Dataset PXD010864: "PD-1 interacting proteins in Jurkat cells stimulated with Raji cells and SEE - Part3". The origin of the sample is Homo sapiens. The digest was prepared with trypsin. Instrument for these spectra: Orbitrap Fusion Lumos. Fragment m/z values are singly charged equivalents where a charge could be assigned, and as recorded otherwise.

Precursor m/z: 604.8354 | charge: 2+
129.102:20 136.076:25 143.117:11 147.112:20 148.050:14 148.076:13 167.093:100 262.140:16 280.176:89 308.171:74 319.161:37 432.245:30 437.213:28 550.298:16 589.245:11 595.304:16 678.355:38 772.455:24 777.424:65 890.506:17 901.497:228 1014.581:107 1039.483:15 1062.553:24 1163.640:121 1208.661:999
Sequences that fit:
- H(cam)IEIQVLGDK - 65%
- (cam)-HIEIQVLGDK - 25%
Too few site-determining ions to place the modification firmly.
From protein: Propionyl-CoA carboxylase alpha chain, mitochondrial (PCCA, P05165) | Position in protein: 269-278 | Observed mass: 1207.656 Da
Ions assigned under the best match: y1-18 129.10, y1 147.11, a1 167.09, y2 262.14, a2 280.18, b2 308.17, y3 319.16, y4 432.25, b3 437.21, b4 550.30, b5 678.36, y7 772.46, b6 777.42, b7 890.51, y8 901.50, y9 1014.58, b9 1062.55, precursor 1208.66